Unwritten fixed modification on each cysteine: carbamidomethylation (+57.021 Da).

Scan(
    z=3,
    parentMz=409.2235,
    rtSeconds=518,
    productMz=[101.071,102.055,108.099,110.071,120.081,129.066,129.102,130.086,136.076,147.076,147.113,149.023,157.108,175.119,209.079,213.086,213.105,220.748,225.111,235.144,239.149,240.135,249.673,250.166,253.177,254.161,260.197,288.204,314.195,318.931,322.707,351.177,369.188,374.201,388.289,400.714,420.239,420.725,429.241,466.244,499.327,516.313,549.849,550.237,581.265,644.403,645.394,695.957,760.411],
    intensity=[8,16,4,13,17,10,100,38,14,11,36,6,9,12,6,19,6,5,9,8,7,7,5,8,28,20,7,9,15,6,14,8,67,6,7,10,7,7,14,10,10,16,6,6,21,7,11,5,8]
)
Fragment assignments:
- y1-H2O, 129.102
- b3, 369.188
- y1-NH3, 130.086
- y1, 147.113
- b5, 581.265
- b2, 254.161
- PD internal, 213.086
- imm E, 102.055
- y5-H2O^2, 314.195
- y7^2, 429.241
- y5, 645.394
- b4, 466.244
- y4-NH3, 499.327
- b4-NH3^2, 225.111
- b3-H2O, 351.177
- imm Q, 101.071
- y6, 760.411
- y4-NH3^2, 250.166
- y3, 388.289
- y2, 260.197
- y7-H2O^2, 420.239
- y7-NH3^2, 420.725
Proposed sequence: RPDPDEQKIK [almost certain, 99%]
Molecular formula: C52H88N16O18; Calculated mass: 1224.6463 Da; Precursor mass error: +2.0 ppm; Bonds covered: 7 of 9; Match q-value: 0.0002; Measured neutral mass: 1224.649 Da; Order taken from the database: R1-P2, E6-Q7

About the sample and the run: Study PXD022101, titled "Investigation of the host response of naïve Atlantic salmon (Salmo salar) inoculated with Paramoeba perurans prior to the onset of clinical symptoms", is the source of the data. Sample species: Salmo salar. Naive Atlantic salmon were challenged with the amoeba Paramoeba perurans, the cause of amoebic gill disease, and gill and serum were sampled from unchallenged controls and at 2, 3, 4, 7, 9, 11 and 14 days post-inoculation (four fish per timepoint). Label-free proteomics compared each timepoint with naive controls to characterise the early host immune response. This deposit holds serum runs only. Conditions of this sample: material: blood serum. The proteins were cleaved with trypsin. Tandem mass spectra were obtained on Q Exactive by means of HCD fragmentation.